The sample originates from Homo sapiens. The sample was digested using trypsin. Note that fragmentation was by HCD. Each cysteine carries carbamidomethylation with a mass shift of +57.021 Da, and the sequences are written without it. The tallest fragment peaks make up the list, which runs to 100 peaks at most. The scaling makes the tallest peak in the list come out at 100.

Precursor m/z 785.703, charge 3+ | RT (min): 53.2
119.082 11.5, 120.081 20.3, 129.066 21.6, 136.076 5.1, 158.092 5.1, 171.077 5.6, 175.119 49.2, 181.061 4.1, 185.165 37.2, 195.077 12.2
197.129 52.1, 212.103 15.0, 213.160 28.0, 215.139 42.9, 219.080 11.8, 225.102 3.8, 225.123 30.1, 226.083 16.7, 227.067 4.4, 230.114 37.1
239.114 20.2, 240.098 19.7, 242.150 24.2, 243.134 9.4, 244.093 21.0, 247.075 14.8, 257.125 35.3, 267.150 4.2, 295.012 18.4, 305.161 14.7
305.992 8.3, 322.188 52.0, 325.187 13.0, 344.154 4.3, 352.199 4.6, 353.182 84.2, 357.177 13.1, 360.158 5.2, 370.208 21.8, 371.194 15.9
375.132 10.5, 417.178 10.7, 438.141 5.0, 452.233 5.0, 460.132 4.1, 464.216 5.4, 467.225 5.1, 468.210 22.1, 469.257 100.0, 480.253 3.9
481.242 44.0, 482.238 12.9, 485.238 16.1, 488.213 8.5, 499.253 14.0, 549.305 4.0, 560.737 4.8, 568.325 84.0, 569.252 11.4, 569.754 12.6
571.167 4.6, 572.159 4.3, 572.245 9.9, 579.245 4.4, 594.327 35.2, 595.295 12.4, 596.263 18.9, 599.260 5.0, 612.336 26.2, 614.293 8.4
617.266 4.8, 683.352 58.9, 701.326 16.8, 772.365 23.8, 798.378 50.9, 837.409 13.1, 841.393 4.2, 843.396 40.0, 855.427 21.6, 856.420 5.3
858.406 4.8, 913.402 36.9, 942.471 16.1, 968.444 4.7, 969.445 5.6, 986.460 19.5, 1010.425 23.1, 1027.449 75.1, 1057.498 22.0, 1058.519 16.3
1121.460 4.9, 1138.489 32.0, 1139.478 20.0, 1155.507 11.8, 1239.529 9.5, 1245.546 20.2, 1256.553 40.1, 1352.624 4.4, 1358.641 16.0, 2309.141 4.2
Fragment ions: 120.081: imm. F, 158.092: y1-NH3, 175.119: y1, 212.103: TQ-H2O internal, 215.139: a2, 219.080: DM-CO internal, 225.123: b2-H2O, 230.114: TQ internal, 242.150: IQ internal, 243.134: b2, 244.093: QD internal, 247.075: DM internal, 257.125: QQ internal, 305.161: y2-NH3, 322.188: y2, 353.182: b3-H2O, 357.177: LQD internal, 360.158: DMI internal, 370.208: IQQ internal, 371.194: b3, 375.132: QDM internal, 452.233: y3-NH3, 460.132: NDDD internal, 469.257: y3, 481.242: b4-H2O, 485.238: QLQD internal, 499.253: b4, 568.325: y4, 569.252: y9-H2O++, 569.754: y9-H2O++ iso1, 594.327: b5-H2O, 612.336: b5, 683.352: y5, 798.378: y6, 837.409: b7-H2O, 855.427: b7, 913.402: y7, 968.444: b8-H2O, 969.445: b8-H2O iso1, 986.460: b8, 1010.425: y8-NH3, 1027.449: y8, 1138.489: y9-NH3, 1155.507: y9, 1239.529: y10-NH3, 1256.553: y10, 1352.624: y11-NH3
Candidate peptides:
  EIQQLQDMITQNDDDVFFR	99%
Modifications: none | Formula: C101H155N27O36S | Calculated mass: 2354.0849 Da | Intensity explained: 66% | Bond coverage: 16 of 18 | Protein: Centrosomal protein of 95 kDa (CEP95, Q96GE4) | Residues: 779-797 | Observed mass: 2354.087 Da | Order taken from the database: E1-I2, Q6-D7